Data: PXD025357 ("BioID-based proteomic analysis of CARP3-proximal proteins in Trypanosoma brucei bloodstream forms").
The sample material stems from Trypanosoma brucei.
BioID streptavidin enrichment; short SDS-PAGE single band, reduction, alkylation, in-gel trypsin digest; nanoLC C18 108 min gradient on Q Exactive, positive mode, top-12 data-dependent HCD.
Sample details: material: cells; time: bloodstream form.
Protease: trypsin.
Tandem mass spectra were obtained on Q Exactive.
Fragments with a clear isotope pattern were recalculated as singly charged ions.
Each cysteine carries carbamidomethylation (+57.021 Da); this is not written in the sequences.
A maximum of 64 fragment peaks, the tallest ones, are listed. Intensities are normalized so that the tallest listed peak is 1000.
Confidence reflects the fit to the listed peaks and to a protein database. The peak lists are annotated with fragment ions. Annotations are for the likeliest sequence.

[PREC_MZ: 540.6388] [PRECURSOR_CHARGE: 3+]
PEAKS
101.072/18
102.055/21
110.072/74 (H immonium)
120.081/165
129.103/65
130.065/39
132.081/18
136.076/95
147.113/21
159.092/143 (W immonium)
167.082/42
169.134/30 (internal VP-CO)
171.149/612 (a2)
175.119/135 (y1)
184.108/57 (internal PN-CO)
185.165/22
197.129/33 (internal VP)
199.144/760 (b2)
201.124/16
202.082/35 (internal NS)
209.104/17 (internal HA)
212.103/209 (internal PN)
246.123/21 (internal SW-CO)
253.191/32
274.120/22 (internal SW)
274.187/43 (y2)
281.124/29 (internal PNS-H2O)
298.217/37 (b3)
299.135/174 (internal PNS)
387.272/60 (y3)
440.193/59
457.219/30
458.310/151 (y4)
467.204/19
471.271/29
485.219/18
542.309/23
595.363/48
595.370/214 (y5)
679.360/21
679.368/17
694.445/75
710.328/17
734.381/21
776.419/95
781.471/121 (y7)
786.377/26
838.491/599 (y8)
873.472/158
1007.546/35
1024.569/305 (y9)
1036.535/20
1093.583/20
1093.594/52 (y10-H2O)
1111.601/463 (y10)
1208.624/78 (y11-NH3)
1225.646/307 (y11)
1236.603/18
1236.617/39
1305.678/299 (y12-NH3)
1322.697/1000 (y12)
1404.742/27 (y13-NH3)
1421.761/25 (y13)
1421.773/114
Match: VVVPNSWGSVHAIVR, 0.99
PTMs: none | Calculated mass: 1618.8944 Da | Matched intensity: 81% | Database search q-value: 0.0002 | Observed mass: 1618.895 Da | Order not fixed by the main ion series: S9-V10